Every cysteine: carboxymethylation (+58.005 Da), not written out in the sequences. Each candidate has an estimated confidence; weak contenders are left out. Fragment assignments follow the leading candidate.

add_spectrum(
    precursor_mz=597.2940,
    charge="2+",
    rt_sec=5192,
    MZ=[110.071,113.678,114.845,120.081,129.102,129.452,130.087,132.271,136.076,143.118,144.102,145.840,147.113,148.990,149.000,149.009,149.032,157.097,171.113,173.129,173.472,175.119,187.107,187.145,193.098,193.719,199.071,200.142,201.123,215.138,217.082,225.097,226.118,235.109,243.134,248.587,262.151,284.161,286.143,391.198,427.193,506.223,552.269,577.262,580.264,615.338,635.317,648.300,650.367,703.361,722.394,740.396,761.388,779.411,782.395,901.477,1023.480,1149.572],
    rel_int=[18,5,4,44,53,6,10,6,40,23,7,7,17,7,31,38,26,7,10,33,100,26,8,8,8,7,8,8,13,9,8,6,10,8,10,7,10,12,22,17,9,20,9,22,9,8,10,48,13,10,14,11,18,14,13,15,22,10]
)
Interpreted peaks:
Imm-F 120.081
a2 143.118
b2 171.113
y1 175.119
y2 262.151
b3 286.143
y3 391.198
y4 506.223
y5 577.262
y6 648.300
y7 761.388
y9 1023.480
Possible peptides:
#1 AVDFLAAN[+0.9840]ESR (confident, 99%)
Molecular formula: C51H80N14O19; Precursor error: +0.9 ppm; Backbone bonds with an ion: 9 of 10; Species: Homo sapiens; Observed mass: 1192.573 Da

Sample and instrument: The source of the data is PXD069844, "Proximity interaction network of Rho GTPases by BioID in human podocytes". The origin of the sample is Homo sapiens. Recorded for this sample: material: immortalized podocytes, streptavidin pulldown; treatment: BioID bait Cdc42; genotype: wild type. Digestion protease: trypsin. Measured on Orbitrap Fusion.